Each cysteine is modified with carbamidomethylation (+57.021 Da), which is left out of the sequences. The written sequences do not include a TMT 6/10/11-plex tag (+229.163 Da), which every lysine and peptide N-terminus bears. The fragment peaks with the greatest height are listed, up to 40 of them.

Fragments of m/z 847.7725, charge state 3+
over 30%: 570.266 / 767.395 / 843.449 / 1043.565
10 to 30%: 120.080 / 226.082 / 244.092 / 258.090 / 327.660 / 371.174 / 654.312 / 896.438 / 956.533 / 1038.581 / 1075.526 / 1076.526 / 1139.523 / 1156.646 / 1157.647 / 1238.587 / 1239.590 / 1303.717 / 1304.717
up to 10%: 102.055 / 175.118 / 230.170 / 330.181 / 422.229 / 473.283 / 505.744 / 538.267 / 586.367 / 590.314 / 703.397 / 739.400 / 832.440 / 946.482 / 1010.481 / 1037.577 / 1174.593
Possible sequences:
#1 GM[Oxidation]YGIENEVFLSLPCILNAR (prob. 0.99)
Calculated monoisotopic mass: 2540.2970 Da
Intensity explained: 83%
Bond coverage: 13 of 19
Source protein: L-lactate dehydrogenase (LDHB, A0ABI7YQD8)
Measured neutral mass: 2540.296 Da
Peak assignments:
843.449 y7
767.395 b5
1043.565 y9
1139.523 b8
896.438 b6
120.080 imm. F
244.092 EN internal
1304.717 y11 M+1
654.312 b4
371.174 LPC internal
1303.717 y11
956.533 y8
226.082 EN-H2O internal
1239.590 b9 M+1
258.090 PC internal
1157.647 y10 M+1
1238.587 b9
1076.526 b8-CH4SO M+1
1075.526 b8-CH4SO
1156.646 y10
1010.481 b7
175.118 y1
102.055 imm. E
1174.593 b9-CH4SO
946.482 b7-CH4SO
832.440 b6-CH4SO
739.400 a5
703.397 b5-CH4SO
586.367 y5
422.229 y7^2+
473.283 y4
590.314 b4-CH4SO
230.170 cleaved tag

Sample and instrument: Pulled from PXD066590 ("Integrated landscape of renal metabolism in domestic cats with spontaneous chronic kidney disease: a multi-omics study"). This sample is of Felis catus origin. Recorded for this sample: material: kidney medulla. Proteolytic enzyme: trypsin. Instrument of acquisition: Orbitrap Fusion Lumos.